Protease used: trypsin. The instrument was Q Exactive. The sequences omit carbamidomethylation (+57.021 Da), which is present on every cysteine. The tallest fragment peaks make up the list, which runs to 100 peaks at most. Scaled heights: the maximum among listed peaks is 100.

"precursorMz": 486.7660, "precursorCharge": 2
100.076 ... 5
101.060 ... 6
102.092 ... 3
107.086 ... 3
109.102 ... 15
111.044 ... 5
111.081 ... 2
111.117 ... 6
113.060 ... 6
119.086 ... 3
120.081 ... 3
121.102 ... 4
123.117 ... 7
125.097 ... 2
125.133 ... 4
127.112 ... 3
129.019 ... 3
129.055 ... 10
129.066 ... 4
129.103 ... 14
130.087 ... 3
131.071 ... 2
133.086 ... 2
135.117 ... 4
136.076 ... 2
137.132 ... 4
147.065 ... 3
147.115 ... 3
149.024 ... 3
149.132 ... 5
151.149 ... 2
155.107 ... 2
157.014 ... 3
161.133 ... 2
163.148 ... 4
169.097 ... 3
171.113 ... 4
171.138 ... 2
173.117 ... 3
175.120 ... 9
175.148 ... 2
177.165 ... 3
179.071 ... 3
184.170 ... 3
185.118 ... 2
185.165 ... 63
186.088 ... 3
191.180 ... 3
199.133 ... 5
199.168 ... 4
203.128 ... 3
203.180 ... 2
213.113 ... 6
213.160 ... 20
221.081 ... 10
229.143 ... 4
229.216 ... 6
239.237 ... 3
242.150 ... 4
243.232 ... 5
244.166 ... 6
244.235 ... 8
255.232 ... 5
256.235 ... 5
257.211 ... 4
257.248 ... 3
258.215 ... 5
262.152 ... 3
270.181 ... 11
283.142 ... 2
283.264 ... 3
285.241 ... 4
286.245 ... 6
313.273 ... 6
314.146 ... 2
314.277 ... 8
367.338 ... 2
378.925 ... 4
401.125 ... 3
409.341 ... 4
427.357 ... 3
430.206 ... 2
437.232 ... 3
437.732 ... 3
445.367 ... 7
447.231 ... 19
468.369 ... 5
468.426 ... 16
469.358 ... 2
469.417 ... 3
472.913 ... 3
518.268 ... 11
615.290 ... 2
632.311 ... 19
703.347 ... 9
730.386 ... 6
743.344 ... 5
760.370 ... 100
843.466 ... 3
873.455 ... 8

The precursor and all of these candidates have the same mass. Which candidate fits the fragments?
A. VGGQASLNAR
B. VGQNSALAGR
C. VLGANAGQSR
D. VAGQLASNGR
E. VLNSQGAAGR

Answer: C
Ion types: b and y; matched: 3 for A, 3 for B, 11 for C, 4 for D and 5 for E.

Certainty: 99%
What each peak is: 129.066 (internal GA), 171.113 (internal LG), 175.120 (y1), 185.165 (a2), 186.088 (internal AN), 213.160 (b2), 242.150 (internal LGA), 262.152 (y2), 270.181 (b3), 314.146 (internal GANA), 430.206 (y4-NH3), 437.232 (y9++), 437.732 (y9++ M+1), 447.231 (y4), 518.268 (y5), 615.290 (y6-NH3), 632.311 (y6), 703.347 (y7), 743.344 (y8-NH3), 760.370 (y8), 873.455 (y9)